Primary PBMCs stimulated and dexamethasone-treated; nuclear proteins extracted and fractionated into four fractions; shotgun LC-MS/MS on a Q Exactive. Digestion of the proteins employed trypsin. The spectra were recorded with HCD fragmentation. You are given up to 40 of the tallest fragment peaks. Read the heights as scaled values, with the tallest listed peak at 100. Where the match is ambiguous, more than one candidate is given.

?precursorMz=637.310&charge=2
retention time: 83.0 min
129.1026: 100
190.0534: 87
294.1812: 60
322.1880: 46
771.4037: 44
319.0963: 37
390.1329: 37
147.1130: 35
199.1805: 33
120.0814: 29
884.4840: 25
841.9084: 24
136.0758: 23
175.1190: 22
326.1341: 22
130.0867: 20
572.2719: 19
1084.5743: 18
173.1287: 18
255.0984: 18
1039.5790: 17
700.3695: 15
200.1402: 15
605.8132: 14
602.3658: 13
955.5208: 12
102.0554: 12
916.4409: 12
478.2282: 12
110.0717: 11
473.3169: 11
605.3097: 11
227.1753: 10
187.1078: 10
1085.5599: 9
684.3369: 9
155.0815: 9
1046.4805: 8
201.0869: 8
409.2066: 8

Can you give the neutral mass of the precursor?
1272.605 Da, which is the difference m/z − 1.00728 multiplied by 2.

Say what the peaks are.
102.0554	immonium E
120.0814	immonium F
129.1026	y1-H2O+
130.0867	y1-NH3+
136.0758	immonium Y
147.1130	y1+
190.0534	b1+
200.1402	internal-AK
201.0869	internal-EA
255.0984	b2-CH4SO+
294.1812	y2+
319.0963	b2+
326.1341	b3-CH4SO+
390.1329	b3+
409.2066	y3+
478.2282	internal-AKYD
572.2719	y4+
605.3097	p-CH4SO++
605.8132	p-CH4SO++ M+1
684.3369	b6-H2O+
700.3695	y5+
771.4037	y6+
884.4840	y7+
916.4409	b8-CH4SO+
955.5208	y8+
1084.5743	y9+

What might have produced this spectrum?
[Acetyl]-M[Oxidation]EAIAKYDFK (prob. 99%)

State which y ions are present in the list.
y1, y2, y3, y4, y5, y6, y7, y8 and y9.